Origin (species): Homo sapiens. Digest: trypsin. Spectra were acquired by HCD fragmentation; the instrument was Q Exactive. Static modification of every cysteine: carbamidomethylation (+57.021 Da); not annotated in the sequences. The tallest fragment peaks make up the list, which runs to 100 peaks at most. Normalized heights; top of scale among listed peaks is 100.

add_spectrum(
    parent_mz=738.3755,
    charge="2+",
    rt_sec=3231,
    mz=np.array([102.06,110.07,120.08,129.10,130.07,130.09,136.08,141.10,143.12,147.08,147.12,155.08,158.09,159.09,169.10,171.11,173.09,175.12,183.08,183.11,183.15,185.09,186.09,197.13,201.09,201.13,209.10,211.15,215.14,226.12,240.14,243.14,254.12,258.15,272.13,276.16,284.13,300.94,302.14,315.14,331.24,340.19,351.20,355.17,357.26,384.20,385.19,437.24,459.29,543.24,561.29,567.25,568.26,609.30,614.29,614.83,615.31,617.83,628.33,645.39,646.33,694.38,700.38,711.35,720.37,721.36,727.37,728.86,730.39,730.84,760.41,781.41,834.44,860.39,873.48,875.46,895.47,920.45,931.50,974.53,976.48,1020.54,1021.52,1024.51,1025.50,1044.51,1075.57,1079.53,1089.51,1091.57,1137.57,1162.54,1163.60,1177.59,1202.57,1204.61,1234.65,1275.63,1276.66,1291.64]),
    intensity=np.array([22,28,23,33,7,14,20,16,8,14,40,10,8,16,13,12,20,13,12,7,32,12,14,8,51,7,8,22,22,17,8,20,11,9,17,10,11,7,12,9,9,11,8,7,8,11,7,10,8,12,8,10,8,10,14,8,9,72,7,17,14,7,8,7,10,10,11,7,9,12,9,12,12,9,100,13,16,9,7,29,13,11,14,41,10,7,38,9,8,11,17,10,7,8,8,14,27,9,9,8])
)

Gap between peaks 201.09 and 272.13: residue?
A difference of 71.04 is observed; it matches alanine (A), residue mass 71.04.

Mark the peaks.
147.12 (y1) | 459.29 (y4) | 873.48 (y7) | 437.24 (y7^2) | 974.53 (y8) | 1075.57 (y9) | 1204.61 (y10) | 1275.63 (y11) | 201.09 (b2) | 272.13 (b3) | 129.10 (y1-H2O) | 130.09 (y1-NH3) | 183.08 (b2-H2O) | 254.12 (b3-H2O) | 102.06 (a1) | 173.09 (a2) | 302.14 (AET internal) | 543.24 (PMWQ internal) | 727.37 (PMWQAL internal) | 159.09 (immonium W)

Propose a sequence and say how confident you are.
EAAETTPMWQALK, probability 99%